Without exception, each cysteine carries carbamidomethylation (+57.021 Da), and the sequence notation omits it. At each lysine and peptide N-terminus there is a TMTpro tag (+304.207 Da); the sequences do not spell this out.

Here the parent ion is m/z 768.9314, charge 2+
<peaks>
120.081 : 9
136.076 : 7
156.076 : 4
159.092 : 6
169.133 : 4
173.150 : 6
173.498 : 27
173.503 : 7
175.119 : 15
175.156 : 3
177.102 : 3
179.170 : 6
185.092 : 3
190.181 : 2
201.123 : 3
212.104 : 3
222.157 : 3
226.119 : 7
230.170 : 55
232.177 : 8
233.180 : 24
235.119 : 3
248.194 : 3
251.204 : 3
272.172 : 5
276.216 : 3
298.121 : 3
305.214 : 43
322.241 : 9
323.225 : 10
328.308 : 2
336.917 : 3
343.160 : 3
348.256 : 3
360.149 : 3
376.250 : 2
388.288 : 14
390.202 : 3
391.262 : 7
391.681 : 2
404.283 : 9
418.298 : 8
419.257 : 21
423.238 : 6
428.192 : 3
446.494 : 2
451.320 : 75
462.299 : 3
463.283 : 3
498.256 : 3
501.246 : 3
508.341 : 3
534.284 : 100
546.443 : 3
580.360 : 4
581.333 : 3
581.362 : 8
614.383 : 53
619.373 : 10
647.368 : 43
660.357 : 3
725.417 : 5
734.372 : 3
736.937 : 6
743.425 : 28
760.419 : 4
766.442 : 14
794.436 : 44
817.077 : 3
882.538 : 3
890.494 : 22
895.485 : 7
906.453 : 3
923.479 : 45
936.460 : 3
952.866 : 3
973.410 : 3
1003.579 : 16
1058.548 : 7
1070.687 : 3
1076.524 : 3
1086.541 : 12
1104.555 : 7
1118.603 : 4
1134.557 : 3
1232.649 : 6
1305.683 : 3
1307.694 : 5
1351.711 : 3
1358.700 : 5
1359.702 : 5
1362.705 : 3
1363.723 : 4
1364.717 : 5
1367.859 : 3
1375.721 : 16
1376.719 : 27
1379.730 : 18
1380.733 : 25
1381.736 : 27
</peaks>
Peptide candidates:
#1 NDLFEYK (99%)
PTMs: only the fixed ones
Formula: C59[13C]14H111N11[15N]4O20
Error: +0.1 ppm
Explained intensity: 53%
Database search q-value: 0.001
Protein match: Leucine zipper like post translational regulator 1 (Lztr1, A0ABZ3NNP9)
Neutral mass: 1535.848 Da
Residues the ladder does not order: none
Fragment ions:
120.081: imm F
136.076: imm Y
305.214: cleaved tag
390.202: int LFE
391.262: a1
419.257: b1
451.320: y1
534.284: b2
614.383: y2
619.373: a3
647.368: b3
725.417: y3-H2O
743.425: y3
760.419: parent-NH3(2+)
766.442: a4
794.436: b4
890.494: y4
895.485: a5
906.453: b5-NH3
923.479: b5
1003.579: y5
1058.548: a6
1086.541: b6
1118.603: y6

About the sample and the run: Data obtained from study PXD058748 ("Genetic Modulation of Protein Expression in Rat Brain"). organism=Rattus norvegicus. Sample details: material: whole brain. The digest was prepared with trypsin. Instrument = Orbitrap Fusion; fragmentation = HCD.